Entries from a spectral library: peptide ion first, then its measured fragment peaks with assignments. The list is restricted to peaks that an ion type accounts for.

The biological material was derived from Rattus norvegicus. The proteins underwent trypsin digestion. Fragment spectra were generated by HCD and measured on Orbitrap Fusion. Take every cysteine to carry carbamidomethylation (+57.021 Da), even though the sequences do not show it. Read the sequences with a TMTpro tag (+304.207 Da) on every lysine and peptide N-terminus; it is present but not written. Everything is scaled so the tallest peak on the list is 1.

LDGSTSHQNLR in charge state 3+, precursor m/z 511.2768
158.093; 0.105 [y1-NH3]
175.119; 0.504 [y1]
197.103; 0.065 [SH-CO internal]
225.098; 0.233 [SH internal]
243.109; 0.063 [QN internal]
266.125; 0.102 [HQ internal]
271.177; 0.044 [y2-NH3]
288.203; 0.134 [y2]
305.215; 0.201 [cleaved tag]
334.185; 0.481 [y5²⁺]
356.193; 0.044 [QNL internal]
368.696; 0.039 [y6-H2O²⁺]
369.188; 0.035 [y6-NH3²⁺]
377.701; 0.132 [y6²⁺]
385.219; 0.115 [y3-NH3]
390.304; 0.108 [a1]
402.246; 0.323 [y3]
418.299; 0.412 [b1]
467.200; 0.031 [SHQN internal]
493.252; 0.039 [HQNL internal]
500.251; 0.051 [y9²⁺]
505.601; 0.048 [precursor-NH3³⁺]
513.278; 0.221 [y4-NH3]
530.304; 1.000 [y4]
533.325; 0.498 [b2]
557.765; 0.042 [y10²⁺]
565.791; 0.080 [b8²⁺]
590.347; 0.429 [b3]
622.812; 0.036 [b9²⁺]
649.384; 0.141 [a4]
650.336; 0.057 [y5-NH3]
659.368; 0.230 [b4-H2O]
667.363; 0.603 [y5]
677.378; 0.335 [b4]
736.384; 0.073 [y6-H2O]
737.368; 0.045 [y6-NH3]
750.431; 0.064 [a5]
754.395; 0.434 [y6]
760.415; 0.146 [b5-H2O]
778.426; 0.087 [b5]
837.462; 0.060 [a6]
847.448; 0.136 [b6-H2O]
855.442; 0.141 [y7]
865.458; 0.146 [b6]
942.474; 0.042 [y8]
981.482; 0.044 [y9-H2O]
999.496; 0.209 [y9]
1096.511; 0.048 [y10-H2O]
1097.500; 0.031 [y10-NH3]
1114.522; 0.295 [y10]
Probability correct: 0.99

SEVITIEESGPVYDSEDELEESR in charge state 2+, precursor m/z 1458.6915
175.119; 0.194 [y1]
262.151; 0.388 [y2]
305.214; 0.204 [cleaved tag]
364.251; 0.124 [a1]
391.193; 0.123 [y3]
392.246; 0.309 [b1]
493.294; 0.128 [a2]
503.279; 0.108 [b2-H2O]
521.289; 0.984 [b2]
592.362; 0.351 [a3]
620.357; 1.000 [b3]
633.320; 0.178 [y5]
705.446; 0.107 [a4]
733.441; 0.779 [b4]
744.355; 0.099 [y6-H2O]
762.362; 0.457 [y6]
816.478; 0.299 [b5-H2O]
834.488; 0.467 [b5]
877.388; 0.121 [y7]
929.561; 0.172 [b6-H2O]
947.573; 0.179 [b6]
1076.614; 0.191 [b7]
1093.462; 0.650 [y9]
1205.660; 0.112 [b8]
Probability correct: 0.99

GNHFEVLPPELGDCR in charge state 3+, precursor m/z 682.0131
120.081; 0.415 [F immonium]
158.093; 0.042 [y1-NH3]
175.119; 0.143 [y1]
227.103; 0.080 [PE internal]
277.119; 0.100 [FE internal]
305.215; 0.195 [cleaved tag]
307.173; 0.750 [b3²⁺]
324.156; 0.058 [PPE internal]
335.150; 0.615 [y2]
362.236; 0.052 [b1]
372.194; 0.075 [b4-NH3²⁺]
376.188; 0.049 [FEV internal]
380.707; 0.378 [b4²⁺]
436.714; 0.070 [b5-NH3²⁺]
437.240; 0.051 [LPPE internal]
445.228; 1.000 [b5²⁺]
448.284; 0.062 [a2]
472.218; 0.113 [y8²⁺]
472.720; 0.113 [y8²⁺ isotope]
476.279; 0.533 [b2]
486.249; 0.045 [b6-NH3²⁺]
494.762; 0.167 [b6²⁺]
507.199; 0.037 [y4]
585.343; 0.126 [a3]
596.311; 0.076 [b3-NH3]
609.288; 0.109 [PPELGD internal]
613.338; 0.369 [b3]
620.282; 0.144 [y5]
846.378; 0.103 [y7]
889.448; 0.084 [b5]
943.430; 0.337 [y8]
Probability correct: 0.99

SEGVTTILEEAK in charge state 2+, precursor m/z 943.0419
305.215; 0.514 [cleaved tag]
392.246; 0.212 [b1]
451.320; 1.000 [y1]
521.289; 0.231 [b2]
522.357; 0.274 [y2]
578.310; 0.213 [b3]
633.388; 0.063 [y3-H2O]
649.384; 0.136 [a4]
651.400; 0.220 [y3]
677.379; 0.282 [b4]
778.427; 0.179 [b5]
780.442; 0.245 [y4]
861.463; 0.102 [b6-H2O]
862.468; 0.109 [b6-H2O isotope]
879.475; 0.160 [b6]
880.478; 0.179 [b6 isotope]
893.526; 0.183 [y5]
934.535; 0.050 [precursor-NH3²⁺]
974.547; 0.132 [b7-H2O]
992.559; 0.227 [b7]
1105.644; 0.138 [b8]
1106.643; 0.176 [b8 isotope]
1208.700; 0.057 [y8]
1234.679; 0.065 [b9]
Probability correct: 0.99

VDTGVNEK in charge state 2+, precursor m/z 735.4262
305.215; 1.000 [cleaved tag]
376.288; 0.430 [a1]
404.283; 0.952 [b1]
433.311; 0.066 [y1-H2O]
451.320; 0.867 [y1]
519.310; 0.728 [b2]
580.363; 0.237 [y2]
592.362; 0.082 [a3]
620.358; 0.191 [b3]
677.379; 0.416 [b4]
694.406; 0.496 [y3]
726.420; 0.080 [precursor-H2O²⁺]
748.453; 0.220 [a5]
776.447; 0.418 [b5]
793.474; 0.140 [y4]
850.496; 0.233 [y5]
890.490; 0.217 [b6]
951.542; 0.388 [y6]
1019.534; 0.227 [b7]
1066.569; 0.342 [y7]
Probability correct: 0.99

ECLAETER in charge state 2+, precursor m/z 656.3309
157.108; 0.036 [y1-H2O]
158.092; 0.159 [y1-NH3]
175.119; 1.000 [y1]
287.135; 0.045 [y2-NH3]
304.161; 0.103 [y2]
305.214; 0.106 [cleaved tag]
345.159; 0.094 [CLA internal]
387.198; 0.051 [y3-H2O]
388.183; 0.064 [y3-NH3]
405.209; 0.446 [y3]
406.263; 0.076 [a1]
434.257; 0.239 [b1]
474.202; 0.045 [CLAE internal]
534.252; 0.095 [y4]
594.288; 0.317 [b2]
605.289; 0.095 [y5]
647.325; 0.034 [precursor-H2O²⁺]
679.377; 0.102 [a3]
707.371; 0.286 [b3]
718.373; 0.121 [y6]
750.412; 0.040 [a4]
778.409; 0.273 [b4]
878.403; 0.315 [y7]
879.457; 0.037 [a5]
907.451; 0.227 [b5]
1008.500; 0.062 [b6]
Probability correct: 0.99